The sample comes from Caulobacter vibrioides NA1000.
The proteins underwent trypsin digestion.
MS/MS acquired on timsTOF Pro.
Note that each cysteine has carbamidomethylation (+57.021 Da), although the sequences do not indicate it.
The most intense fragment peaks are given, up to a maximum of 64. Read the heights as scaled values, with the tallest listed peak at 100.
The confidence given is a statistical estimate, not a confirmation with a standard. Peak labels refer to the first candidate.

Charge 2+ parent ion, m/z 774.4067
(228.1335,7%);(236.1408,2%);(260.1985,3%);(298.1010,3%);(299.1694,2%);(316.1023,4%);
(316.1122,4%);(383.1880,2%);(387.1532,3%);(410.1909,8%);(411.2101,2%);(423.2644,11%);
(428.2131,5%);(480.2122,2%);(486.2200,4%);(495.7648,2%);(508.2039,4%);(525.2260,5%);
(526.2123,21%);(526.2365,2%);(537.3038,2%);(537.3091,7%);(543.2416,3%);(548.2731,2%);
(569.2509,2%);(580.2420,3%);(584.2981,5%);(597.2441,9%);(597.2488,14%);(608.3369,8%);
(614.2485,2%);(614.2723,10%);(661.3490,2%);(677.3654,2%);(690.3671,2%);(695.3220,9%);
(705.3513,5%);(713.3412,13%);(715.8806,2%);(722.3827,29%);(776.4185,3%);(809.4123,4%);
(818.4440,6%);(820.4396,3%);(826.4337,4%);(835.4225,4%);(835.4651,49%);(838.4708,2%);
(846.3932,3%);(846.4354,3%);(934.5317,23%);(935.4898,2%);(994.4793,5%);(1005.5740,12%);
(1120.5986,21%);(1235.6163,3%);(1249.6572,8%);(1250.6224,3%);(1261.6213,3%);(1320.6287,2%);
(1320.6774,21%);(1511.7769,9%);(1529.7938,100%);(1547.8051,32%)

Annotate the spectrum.
228.1335 (b2), 260.1985 (y2), 298.1010 (AED-H2O internal), 299.1694 (b3), 316.1122 (AED internal), 387.1532 (AEDA internal), 423.2644 (y3), 428.2131 (b4), 525.2260 (b5-H2O), 526.2123 (b5-NH3), 537.3038 (y4), 543.2416 (b5), 597.2488 (b6-NH3), 608.3369 (y5), 614.2723 (b6), 705.3513 (y6-NH3), 713.3412 (b7), 722.3827 (y6), 809.4123 (b8-NH3), 818.4440 (y7-NH3), 826.4337 (b8), 835.4651 (y7), 934.5317 (y8), 994.4793 (b10-NH3), 1005.5740 (y9), 1120.5986 (y10), 1249.6572 (y11), 1320.6774 (y12), 1547.8051 (p)

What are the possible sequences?
1. QVAEDAVLNANYIK - very high, 99%

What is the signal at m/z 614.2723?
Assignment for m/z 614.2723: b6, i.e. the first 6 residues (QVAEDA), charge 1+.

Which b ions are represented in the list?
b2, b3, b4, b5, b6, b7 and b8.

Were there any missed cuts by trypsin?
No missed sites.